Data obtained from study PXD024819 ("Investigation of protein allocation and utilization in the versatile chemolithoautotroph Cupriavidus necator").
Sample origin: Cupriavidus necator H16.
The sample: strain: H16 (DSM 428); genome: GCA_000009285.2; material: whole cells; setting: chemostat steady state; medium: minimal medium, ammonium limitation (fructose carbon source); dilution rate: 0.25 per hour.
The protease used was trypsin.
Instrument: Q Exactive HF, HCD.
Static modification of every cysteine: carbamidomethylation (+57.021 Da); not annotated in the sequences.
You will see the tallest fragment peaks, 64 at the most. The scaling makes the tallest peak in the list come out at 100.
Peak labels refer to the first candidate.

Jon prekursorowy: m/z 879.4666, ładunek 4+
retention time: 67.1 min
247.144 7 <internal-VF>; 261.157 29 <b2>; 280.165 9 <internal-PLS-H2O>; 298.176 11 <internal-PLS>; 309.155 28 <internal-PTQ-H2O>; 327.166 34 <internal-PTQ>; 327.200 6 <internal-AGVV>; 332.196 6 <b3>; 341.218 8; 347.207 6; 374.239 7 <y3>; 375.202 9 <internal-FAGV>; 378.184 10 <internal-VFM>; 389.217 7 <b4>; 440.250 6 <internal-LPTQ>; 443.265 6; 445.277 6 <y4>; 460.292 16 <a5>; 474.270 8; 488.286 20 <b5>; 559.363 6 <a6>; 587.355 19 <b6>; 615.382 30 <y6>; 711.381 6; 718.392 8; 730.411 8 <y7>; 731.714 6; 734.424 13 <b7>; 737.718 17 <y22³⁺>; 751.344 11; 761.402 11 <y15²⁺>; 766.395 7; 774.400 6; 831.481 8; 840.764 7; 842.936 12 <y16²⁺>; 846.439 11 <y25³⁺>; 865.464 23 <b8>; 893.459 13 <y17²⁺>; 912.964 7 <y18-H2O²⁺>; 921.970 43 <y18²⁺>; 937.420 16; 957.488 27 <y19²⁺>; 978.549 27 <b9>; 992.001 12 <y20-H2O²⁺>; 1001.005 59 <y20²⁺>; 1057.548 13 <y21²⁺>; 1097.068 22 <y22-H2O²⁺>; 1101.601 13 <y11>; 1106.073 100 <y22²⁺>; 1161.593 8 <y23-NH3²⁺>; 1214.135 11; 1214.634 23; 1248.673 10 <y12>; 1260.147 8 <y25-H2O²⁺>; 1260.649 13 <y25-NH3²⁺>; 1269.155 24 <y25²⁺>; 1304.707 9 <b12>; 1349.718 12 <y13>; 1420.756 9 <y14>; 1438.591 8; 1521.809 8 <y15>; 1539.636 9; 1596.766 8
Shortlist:
  LFAGVVFMLPTQPLSAGTYTATFSGARN(+0.98)GIAINK, probability 98%
Molecular formula: C161H252N40O46S
Intensity explained: 83%
Cleavages seen: 24 of 33
Neutral mass: 3513.837 Da